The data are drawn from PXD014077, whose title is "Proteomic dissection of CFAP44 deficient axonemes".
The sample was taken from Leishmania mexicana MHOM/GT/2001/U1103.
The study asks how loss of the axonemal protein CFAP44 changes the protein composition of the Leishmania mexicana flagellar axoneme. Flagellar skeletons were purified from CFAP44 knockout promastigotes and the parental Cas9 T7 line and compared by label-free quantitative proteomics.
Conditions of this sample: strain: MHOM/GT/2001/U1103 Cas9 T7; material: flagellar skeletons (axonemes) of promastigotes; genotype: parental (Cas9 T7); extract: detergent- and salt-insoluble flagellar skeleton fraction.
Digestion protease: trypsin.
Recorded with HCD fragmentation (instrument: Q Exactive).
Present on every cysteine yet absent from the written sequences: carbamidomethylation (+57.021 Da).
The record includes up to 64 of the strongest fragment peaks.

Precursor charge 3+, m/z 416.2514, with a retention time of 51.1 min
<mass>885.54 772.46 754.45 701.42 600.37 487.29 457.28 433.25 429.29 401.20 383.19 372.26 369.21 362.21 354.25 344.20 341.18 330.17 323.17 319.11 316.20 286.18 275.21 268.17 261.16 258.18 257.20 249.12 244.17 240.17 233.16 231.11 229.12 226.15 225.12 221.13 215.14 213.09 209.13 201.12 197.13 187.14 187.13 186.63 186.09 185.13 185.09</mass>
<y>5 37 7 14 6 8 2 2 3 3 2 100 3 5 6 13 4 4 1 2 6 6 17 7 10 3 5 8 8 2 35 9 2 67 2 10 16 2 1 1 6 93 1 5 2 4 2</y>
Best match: LFTIATLDPKK 99%
Calculated mass: 1245.7333 Da
Precursor error: -0.7 ppm
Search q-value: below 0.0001
From protein: Nucleolar RNA-binding protein (LMXM_07_0990, E9ALB6)
Location: 50-60
Taxon: Leishmania mexicana
Observed mass: 1245.732 Da
Order taken from the database: L1-F2
Annotation:
185.09: int(DP-28)
185.13: int(IA)
186.63: y3^2
187.14: int(TI-28)
197.13: int(TI-18)
201.12: int(LD-28)
213.09: int(DP)
215.14: int(TI)
221.13: int(FT-28)
226.15: int(PK)
229.12: int(LD)
231.11: int(FT-18)
233.16: a2
249.12: int(FT)
257.20: y2-18
258.18: y2-17
261.16: b2
268.17: int(TIA-18)
275.21: y2
286.18: int(TIA)
330.17: int(TLD)
341.18: int(DPK)
344.20: b3-18
354.25: y3-18
362.21: b3
372.26: y3
401.20: int(ATLD)
433.25: int(FTIA)
457.28: b4-18
487.29: y4
600.37: y5
701.42: y6
754.45: y7-18
772.46: y7
885.54: y8